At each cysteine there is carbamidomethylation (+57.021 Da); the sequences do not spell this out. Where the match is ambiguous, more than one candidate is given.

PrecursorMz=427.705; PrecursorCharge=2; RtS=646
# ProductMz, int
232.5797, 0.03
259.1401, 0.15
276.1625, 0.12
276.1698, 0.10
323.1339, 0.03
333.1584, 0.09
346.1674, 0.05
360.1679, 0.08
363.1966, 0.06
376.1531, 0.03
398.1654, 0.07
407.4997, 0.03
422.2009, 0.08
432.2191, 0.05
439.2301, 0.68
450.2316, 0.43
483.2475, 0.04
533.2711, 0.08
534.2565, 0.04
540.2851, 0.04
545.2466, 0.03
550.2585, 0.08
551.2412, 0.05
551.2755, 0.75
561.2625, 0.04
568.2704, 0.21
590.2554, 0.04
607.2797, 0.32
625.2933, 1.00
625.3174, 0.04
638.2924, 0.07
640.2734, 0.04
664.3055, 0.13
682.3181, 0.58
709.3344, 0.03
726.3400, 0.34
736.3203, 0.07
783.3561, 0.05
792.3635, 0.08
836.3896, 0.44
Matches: {"ATMTSSTR": "99%"}
Formula: C32H59N11O14S
Monoisotopic mass: 853.3964 Da
Protein match: Uncharacterized protein (CCNA_02105, A0A0H3CB42)
Protein positions: 2-9
Order not shown by the fragments: T7-R8
Peaks accounted for:
y2: 276.1698
y3: 363.1966
y4: 450.2316
y5: 551.2755
y6: 682.3181
y7: 783.3561
y2-NH3: 259.1401
y3-NH3: 346.1674
y4-H2O: 432.2191
y5-H2O: 533.2711
y5-NH3: 534.2565
y6-H2O: 664.3055
Probably co-isolated: QTGEYTR/2 at m/z 427.70, with y3 439.2301, y4 568.2704, y5 625.2933, y6 726.3400

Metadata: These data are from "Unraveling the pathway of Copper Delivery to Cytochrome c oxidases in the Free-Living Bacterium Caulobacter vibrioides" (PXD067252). Sample source (organism): Caulobacter vibrioides NA1000. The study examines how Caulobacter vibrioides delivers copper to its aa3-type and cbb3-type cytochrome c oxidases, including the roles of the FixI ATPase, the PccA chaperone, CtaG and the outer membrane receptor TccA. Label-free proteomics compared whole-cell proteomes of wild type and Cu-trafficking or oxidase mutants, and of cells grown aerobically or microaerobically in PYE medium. Sample conditions: strain: NA1000; material: whole cells. The digesting enzyme was trypsin. MS/MS acquired on timsTOF Pro.